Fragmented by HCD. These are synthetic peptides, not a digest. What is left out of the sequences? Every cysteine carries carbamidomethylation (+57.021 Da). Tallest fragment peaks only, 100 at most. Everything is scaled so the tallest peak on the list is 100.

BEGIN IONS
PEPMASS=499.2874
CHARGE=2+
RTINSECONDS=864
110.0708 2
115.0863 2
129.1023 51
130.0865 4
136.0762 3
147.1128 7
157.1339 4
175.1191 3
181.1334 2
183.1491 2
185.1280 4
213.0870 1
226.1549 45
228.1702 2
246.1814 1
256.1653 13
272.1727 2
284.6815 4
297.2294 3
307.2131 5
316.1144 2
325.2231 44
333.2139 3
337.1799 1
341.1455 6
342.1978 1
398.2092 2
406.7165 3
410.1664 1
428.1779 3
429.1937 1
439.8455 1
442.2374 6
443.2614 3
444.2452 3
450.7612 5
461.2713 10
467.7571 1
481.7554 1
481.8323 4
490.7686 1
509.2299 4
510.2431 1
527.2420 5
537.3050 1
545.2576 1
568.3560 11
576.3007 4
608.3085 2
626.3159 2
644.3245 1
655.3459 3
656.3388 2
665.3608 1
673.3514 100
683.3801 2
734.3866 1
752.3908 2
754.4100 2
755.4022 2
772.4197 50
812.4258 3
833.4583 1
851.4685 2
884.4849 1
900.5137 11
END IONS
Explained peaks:
147.1128: y1
246.1814: y2
333.2139: y3
461.2713: y4
576.3007: y5
673.3514: y6
337.1799: y6^2
772.4197: y7
900.5137: y8
450.7612: y8^2
226.1549: b2
325.2231: b3
537.3050: b5
665.3608: b6
752.3908: b7
851.4685: b8
129.1023: y1-H2O
130.0865: y1-NH3
228.1702: y2-H2O
443.2614: y4-H2O
444.2452: y4-NH3
655.3459: y6-H2O
754.4100: y7-H2O
307.2131: b3-H2O
734.3866: b7-H2O
833.4583: b8-H2O
297.2294: a3
213.0870: internal-PD
341.1455: internal-PDQ
428.1779: internal-PDQS
527.2420: internal-PDQSV
Peptide matches:
  PKVPDQSVK (high, 99%)
Calculated monoisotopic mass: 996.5604 Da | Precursor mass error: -0.1 ppm | Observed mass: 996.560 Da | Residues whose order the peaks leave open: none